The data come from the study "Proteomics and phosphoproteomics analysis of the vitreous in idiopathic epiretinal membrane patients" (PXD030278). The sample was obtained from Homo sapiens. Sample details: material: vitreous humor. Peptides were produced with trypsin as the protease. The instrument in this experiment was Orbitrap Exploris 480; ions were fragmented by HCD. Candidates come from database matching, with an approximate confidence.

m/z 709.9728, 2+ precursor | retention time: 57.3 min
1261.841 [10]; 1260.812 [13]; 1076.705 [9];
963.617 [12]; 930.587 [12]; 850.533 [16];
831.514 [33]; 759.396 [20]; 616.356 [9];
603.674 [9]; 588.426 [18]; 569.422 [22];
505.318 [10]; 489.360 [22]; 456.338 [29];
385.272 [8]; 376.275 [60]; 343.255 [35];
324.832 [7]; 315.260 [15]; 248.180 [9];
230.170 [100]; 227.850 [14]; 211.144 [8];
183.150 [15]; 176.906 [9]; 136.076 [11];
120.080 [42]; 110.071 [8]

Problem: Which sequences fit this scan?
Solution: [+229.1629]-LILDFVLK[+229.1629]
Assignment confidence: 0.99

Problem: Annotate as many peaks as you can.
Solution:
m/z 120.080: imm(F)
m/z 230.170: whole tag
m/z 315.260: a1
m/z 343.255: b1
m/z 376.275: y1
m/z 456.338: b2
m/z 489.360: y2
m/z 569.422: b3
m/z 588.426: y3
m/z 831.514: b5
m/z 850.533: y5
m/z 930.587: b6
m/z 963.617: y6
m/z 1076.705: y7